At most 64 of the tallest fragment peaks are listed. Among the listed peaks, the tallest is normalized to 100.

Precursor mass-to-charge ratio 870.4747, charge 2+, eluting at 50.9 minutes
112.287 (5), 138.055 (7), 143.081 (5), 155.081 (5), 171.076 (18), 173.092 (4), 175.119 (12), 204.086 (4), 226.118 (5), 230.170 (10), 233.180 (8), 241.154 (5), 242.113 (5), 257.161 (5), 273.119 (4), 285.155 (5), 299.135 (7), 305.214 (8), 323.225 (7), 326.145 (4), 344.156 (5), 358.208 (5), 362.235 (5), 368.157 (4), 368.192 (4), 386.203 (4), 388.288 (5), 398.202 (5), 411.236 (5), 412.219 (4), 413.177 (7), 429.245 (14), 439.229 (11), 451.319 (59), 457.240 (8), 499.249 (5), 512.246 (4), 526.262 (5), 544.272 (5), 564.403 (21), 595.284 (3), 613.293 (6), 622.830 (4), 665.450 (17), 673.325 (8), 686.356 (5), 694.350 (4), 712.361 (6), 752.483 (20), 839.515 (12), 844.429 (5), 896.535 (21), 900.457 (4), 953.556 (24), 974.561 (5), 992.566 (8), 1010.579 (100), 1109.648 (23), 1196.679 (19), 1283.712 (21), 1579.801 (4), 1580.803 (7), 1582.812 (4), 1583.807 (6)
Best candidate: ATGGGLSSVGGGSSTIK[TMTpro]
Certainty: near certain
Alternatives: -
Modifications: a TMTpro tag on K17
Elemental formula: C66[13C]7H127N19[15N]2O27
Explained intensity: 67%
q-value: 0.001
Protein: Keratin, type II cytoskeletal 6B (KRT6B, P04259)
Protein positions: 534-550
Precursor neutral mass: 1738.935 Da
Assigned peaks: y1 451.319, y2 564.403, y3 665.450, y4 752.483, y5 839.515, y6 896.535, y7 953.556, y8 1010.579, y9 1109.648, y10 1196.679, y11 1283.712, b2 173.092, b5 344.156, b6 457.240, b7 544.272, y8-H2O 992.566, b2-H2O 155.081, b5-H2O 326.145, b6-H2O 439.229, b7-H2O 526.262, b8-H2O 613.293, b9-H2O 712.361, a6 429.245, int(TGGG) 273.119, int(GGGL) 285.155, whole tag 305.214

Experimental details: The sample under study is from Homo sapiens. Proteins were cut into peptides with trypsin. Acquired on Orbitrap Exploris 480 with HCD.